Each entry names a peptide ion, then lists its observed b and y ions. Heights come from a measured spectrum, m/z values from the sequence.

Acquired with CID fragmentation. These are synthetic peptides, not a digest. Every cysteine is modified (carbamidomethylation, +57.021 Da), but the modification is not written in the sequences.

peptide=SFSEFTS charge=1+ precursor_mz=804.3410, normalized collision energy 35
{235.11, 1} b2
{322.14, 2} b3
{354.17, 6} y3
{451.18, 15} b4
{483.21, 5} y4
{570.24, 29} y5
{598.25, 66} b5
{699.30, 100} b6
{717.31, 1} y6

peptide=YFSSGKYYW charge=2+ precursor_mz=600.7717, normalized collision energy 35
{205.10, 12} y1
{311.14, 40} b2
{368.16, 8} y2
{398.17, 9} b3
{485.20, 4} b4
{498.73, 6} b8 2+
{519.24, 3} y8 2+
{531.22, 1} y3
{542.22, 3} b5
{659.32, 2} y4
{670.32, 3} b6
{716.34, 10} y5
{803.37, 12} y6
{833.38, 6} b7
{890.40, 100} y7
{996.45, 34} b8
{1037.47, 2} y8

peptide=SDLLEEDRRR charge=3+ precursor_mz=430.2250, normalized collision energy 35
{175.12, 13} y1
{203.07, 13} b2
{244.16, 22} y3 2+
{301.68, 7} y4 2+
{316.15, 14} b3
{366.20, 8} y5 2+
{487.32, 70} y3
{543.80, 100} y8 2+
{557.78, 2} b9 2+
{558.28, 2} b5
{601.32, 11} y9 2+
{602.35, 6} y4
{802.35, 2} b7

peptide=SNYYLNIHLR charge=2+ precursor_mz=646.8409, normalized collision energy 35
{202.08, 14} b2
{288.20, 19} y2
{365.15, 44} b3
{383.24, 3} y6 2+
{425.26, 66} y3
{464.77, 13} y7 2+
{528.21, 16} b4
{538.35, 31} y4
{546.30, 86} y8 2+
{603.32, 12} y9 2+
{641.29, 1} b5
{652.39, 47} y5
{755.34, 7} b6
{765.47, 98} y6
{868.42, 18} b7
{928.54, 100} y7
{1005.48, 22} b8
{1091.60, 29} y8
{1118.56, 21} b9

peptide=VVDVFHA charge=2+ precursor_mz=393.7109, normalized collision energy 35
{199.14, 33} b2
{227.11, 2} y2
{314.17, 5} b3
{349.19, 2} b6 2+
{374.18, 5} y3
{413.24, 2} b4
{473.25, 5} y4
{560.31, 3} b5
{588.28, 100} y5
{687.35, 5} y6